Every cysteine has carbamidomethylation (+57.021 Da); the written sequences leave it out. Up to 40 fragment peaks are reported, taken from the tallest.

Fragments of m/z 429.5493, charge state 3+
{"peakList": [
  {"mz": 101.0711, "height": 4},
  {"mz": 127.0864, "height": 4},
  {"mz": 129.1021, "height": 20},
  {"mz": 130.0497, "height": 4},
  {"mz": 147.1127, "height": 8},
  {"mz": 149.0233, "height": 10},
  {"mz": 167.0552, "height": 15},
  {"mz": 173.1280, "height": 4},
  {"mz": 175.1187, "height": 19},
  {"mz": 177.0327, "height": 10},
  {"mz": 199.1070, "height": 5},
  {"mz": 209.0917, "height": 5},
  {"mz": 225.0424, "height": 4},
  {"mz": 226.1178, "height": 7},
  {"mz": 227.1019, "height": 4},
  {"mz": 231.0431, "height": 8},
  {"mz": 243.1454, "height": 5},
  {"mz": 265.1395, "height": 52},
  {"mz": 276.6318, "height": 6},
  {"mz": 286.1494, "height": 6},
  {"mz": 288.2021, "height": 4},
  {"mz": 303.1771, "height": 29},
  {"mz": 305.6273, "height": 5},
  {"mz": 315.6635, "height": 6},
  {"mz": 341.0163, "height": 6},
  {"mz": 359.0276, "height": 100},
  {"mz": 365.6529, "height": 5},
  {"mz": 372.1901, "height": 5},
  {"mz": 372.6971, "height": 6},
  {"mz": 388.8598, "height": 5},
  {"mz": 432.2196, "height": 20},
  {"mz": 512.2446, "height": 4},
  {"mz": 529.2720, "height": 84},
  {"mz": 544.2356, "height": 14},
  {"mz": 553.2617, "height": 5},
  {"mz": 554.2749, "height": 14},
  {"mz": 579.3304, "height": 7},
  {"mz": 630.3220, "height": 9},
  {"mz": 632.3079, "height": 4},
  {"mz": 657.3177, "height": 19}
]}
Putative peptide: NKEDGLTPEQR (confidence 99%)
Monoisotopic mass: 1285.6262 Da
Bonds covered: 8 of 10
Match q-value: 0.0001
Protein: Small EDRK-rich factor-like N-terminal domain-containing protein (AXG93_40s1170, A0A176WBN7)
Observed mass: 1285.626 Da
Assigned peaks:
101.0711 Imm-Q
175.1187 y1+
199.1070 TP internal
209.0917 PE-H2O internal
226.1178 b2-NH3+
227.1019 PE internal
243.1454 b2+
265.1395 y4++
286.1494 y2-NH3+
303.1771 y2+
315.6635 y5++
372.1901 b3+
432.2196 y3+
512.2446 y4-NH3+
529.2720 y4+
544.2356 b5+
630.3220 y5+
657.3177 b6+

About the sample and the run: Sample origin: Marchantia polymorpha. The digestion used trypsin. The fragmentation method was HCD, and the measurements were made on Q Exactive Plus.